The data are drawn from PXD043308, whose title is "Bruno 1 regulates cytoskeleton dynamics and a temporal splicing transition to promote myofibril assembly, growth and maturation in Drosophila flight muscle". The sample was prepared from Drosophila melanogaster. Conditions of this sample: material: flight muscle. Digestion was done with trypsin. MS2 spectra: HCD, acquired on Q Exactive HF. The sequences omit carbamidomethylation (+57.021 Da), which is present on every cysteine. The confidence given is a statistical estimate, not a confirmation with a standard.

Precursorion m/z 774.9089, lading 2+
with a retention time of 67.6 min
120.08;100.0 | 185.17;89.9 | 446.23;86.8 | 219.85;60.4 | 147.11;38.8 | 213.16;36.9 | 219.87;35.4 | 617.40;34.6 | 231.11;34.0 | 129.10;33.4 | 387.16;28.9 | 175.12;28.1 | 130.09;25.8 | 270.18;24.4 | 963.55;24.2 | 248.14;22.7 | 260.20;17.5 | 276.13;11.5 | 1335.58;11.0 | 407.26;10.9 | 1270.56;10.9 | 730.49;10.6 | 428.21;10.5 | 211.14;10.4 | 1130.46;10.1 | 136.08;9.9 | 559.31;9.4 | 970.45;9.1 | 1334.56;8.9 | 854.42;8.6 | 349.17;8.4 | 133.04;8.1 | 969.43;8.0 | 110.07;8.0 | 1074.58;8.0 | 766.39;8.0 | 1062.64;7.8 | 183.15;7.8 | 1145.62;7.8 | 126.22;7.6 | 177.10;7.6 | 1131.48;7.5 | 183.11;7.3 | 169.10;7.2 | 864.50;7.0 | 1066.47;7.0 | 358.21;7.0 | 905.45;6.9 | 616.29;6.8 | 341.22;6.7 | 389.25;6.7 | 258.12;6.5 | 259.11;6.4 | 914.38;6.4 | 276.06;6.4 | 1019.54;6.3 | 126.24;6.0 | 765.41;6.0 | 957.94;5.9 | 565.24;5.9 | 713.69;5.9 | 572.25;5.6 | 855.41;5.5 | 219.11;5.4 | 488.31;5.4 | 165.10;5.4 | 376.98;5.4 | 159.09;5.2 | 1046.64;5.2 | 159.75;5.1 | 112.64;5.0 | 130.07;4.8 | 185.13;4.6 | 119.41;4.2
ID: QFQADNDLPIFLK (99%)
Mods: none; Molecular formula: C72H109N17O21; Mass error: +3.1 ppm; Intensity explained: 34%; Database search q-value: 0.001; Source protein: Cytochrome c oxidase subunit 7A-like (COX7AL, Q9VHR9); Protein positions: 61-73; Order taken from the database: Q1-F2, D5-D7, P9-I10
Matched peaks: immonium F 120.08; y1-H2O 129.10; y1-NH3 130.09; y1 147.11; a2 248.14; b2-H2O 258.12; b2-NH3 259.11; y2 260.20; b2 276.13; int(PIF) 358.21; b3-NH3 387.16; y3-H2O 389.25; y3 407.26; b5-H2O 572.25; y5 617.40; y6 730.49; precursor-NH3^2 766.39; y9 1074.58; y10 1145.62